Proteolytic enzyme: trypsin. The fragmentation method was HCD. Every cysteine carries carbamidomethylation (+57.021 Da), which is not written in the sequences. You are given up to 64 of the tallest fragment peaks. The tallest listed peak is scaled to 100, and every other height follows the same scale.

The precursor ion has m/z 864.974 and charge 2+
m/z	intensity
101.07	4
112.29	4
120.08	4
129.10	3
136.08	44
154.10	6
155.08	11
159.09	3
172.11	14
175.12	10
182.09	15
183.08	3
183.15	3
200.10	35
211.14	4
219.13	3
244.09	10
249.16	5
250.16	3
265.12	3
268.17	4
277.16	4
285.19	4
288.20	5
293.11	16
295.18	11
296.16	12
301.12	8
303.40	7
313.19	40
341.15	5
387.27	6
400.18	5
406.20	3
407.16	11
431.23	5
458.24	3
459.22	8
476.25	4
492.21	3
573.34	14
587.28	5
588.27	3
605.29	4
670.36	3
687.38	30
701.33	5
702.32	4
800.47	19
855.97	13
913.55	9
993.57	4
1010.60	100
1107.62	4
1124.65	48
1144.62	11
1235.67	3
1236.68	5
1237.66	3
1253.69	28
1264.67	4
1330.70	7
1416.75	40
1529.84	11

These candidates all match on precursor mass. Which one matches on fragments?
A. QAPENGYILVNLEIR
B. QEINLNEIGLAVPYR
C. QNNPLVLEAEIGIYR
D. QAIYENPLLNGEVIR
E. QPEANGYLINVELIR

QAIYENPLLNGEVIR, option D. Matching b and y ions: 4 for A, 1 for B, 1 for C, 16 for D and 2 for E.

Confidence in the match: 99%
What each peak is: 175.12 y1 | 288.20 y2 | 387.27 y3 | 573.34 y5 | 687.38 y6 | 800.47 y7 | 913.55 y8 | 1010.60 y9 | 1124.65 y10 | 1253.69 y11 | 1416.75 y12 | 1529.84 y13 | 200.10 b2 | 313.19 b3 | 476.25 b4 | 605.29 b5 | 670.36 y6-NH3 | 993.57 y9-NH3 | 1107.62 y10-NH3 | 1235.67 y11-H2O | 182.09 b2-H2O | 183.08 b2-NH3 | 295.18 b3-H2O | 296.16 b3-NH3 | 458.24 b4-H2O | 459.22 b4-NH3 | 587.28 b5-H2O | 588.27 b5-NH3 | 701.33 b6-H2O | 702.32 b6-NH3 | 101.07 a1 | 172.11 a2 | 285.19 a3 | 855.97 parent-H2O 2+ | 183.15 PL-CO internal | 211.14 PL internal | 244.09 EN internal | 249.16 IY-CO internal | 265.12 YE-CO internal | 277.16 IY internal | 293.11 YE internal | 301.12 NGE internal | 341.15 ENP internal | 400.18 NGEV internal | 406.20 IYE internal | 407.16 YEN internal | 136.08 immonium Y